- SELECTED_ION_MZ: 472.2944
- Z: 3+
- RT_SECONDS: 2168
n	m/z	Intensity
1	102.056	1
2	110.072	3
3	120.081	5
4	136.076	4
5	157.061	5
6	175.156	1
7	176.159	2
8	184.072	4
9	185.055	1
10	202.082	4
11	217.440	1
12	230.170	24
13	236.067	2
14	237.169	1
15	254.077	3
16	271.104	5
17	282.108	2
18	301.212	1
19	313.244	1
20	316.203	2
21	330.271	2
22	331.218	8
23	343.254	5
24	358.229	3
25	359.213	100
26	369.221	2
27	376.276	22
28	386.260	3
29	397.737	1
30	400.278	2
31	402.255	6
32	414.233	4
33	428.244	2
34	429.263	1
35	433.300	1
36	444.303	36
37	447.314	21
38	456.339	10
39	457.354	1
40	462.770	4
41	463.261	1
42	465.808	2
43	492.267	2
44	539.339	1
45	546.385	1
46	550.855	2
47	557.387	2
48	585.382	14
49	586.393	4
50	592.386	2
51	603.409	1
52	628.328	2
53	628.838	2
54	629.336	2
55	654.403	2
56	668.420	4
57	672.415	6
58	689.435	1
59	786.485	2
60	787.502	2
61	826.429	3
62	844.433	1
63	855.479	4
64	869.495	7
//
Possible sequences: {"[TMT6plex]-ILPDSGGVAK[TMT6plex]": 0.99}
Molecular formula: C58[13C]8H113N13[15N]2O18 | Calculated monoisotopic mass: 1413.8597 Da | Explained intensity: 25% | Bond coverage: 7 of 9 | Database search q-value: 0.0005 | Residues the ladder does not order: P3-D4, S5-G6
Ions assigned: 230.170 -> whole tag | 343.254 -> b1 | 376.276 -> y1 | 447.314 -> y2 | 456.339 -> b2 | 546.385 -> y3 | 603.409 -> y4 | 668.420 -> b4 | 869.495 -> b7

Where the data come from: Biological source: Rattus norvegicus. Experimental condition: material: adenohypophysis; multiplexed conditions: negative control and GnRH (gonadorelin) treated. Protein cleavage by trypsin. Instrument: Q Exactive HF (fragmentation by HCD).